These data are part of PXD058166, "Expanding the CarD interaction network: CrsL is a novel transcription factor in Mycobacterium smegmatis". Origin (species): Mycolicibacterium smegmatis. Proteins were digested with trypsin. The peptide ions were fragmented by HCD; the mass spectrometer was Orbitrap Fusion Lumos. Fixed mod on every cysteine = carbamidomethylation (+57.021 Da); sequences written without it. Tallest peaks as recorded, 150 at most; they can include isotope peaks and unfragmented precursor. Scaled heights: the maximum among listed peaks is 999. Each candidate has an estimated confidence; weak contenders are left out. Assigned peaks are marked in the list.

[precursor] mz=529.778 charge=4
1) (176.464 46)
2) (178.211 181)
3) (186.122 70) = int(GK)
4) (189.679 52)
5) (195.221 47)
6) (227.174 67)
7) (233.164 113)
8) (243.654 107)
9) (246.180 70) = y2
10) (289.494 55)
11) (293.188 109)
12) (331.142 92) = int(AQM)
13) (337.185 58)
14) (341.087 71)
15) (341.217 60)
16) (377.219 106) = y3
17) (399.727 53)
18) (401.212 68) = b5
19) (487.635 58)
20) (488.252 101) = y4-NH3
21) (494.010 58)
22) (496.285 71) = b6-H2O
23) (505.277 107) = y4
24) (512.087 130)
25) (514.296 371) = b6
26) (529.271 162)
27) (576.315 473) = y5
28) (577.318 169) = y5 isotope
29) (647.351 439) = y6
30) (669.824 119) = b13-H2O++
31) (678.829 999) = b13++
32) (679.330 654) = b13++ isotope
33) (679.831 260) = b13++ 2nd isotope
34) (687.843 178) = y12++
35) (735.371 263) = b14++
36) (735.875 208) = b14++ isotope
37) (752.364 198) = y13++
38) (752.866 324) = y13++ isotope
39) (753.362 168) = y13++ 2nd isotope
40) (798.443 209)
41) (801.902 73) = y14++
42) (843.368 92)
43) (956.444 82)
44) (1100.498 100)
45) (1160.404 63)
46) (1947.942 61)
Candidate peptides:
- AGKGSLVEMRPDDLAAQMVK: 99%
Mods: none
Calculated monoisotopic mass: 2115.0816 Da
Species: Mycolicibacterium smegmatis
Precursor neutral mass: 2115.083 Da
Stretches of unproven order: A1-S5, M9-D13, V19-K20